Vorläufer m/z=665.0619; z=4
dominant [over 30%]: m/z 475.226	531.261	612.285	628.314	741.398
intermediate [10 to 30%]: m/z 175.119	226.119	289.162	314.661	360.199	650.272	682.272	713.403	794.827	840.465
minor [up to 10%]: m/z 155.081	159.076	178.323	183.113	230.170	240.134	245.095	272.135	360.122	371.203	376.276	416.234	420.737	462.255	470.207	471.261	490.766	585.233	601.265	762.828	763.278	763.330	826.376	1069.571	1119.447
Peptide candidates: {"[+229.1629]-DADPLVTGAPGAPM[+15.9949]DLQC[+47.9847]HDANR": "85%", "something else": "15%"}
Mods: a TMT 6/10/11-plex tag on the N-terminus, oxidation on M14 and trioxidation on C18; Formula: C105[13C]4H174N31[15N]O41S2; Precursor mass error: +4.7 ppm; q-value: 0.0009; Taxon: Mus musculus; Order not shown by the fragments: D1-A2, T7-A9, P10-A12, P13-M14, D15-Q17
Ion assignments:
ion	m/z
PG internal	155.081
TG internal	159.076
y1	175.119
GAP internal	226.119
tag ion	230.170
PM[+15.9949] internal	245.095
y2-NH3	272.135
y2	289.162
PM[+15.9949]D internal	360.122
y3	360.199
b2	416.234
PGAPM[+15.9949] internal	470.207
y4	475.226
b3	531.261
PGAPM[+15.9949]D internal	585.233
PM[+15.9949]DLQ internal	601.265
y5	612.285
b4	628.314
y11-CH4SO++	650.272
y11++	682.272
a5	713.403
b5	741.398
y14-CH4SO++	762.828
y6	763.278
y14-CH4SO++ M+1	763.330
y14++	794.827
b6	840.465
b9	1069.571
y9	1119.447

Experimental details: The biological source of the sample is Mus musculus. The sample: strain: C57BL/6J; material: quadriceps muscle; extract: TiO2 phosphopeptide enrichment (acetyl-lysine flow-through); sex: male; mixed groups: young, aged, aged + Corylin, pooled reference. Enzyme used for proteolysis: trypsin. The data come from Orbitrap Fusion Lumos.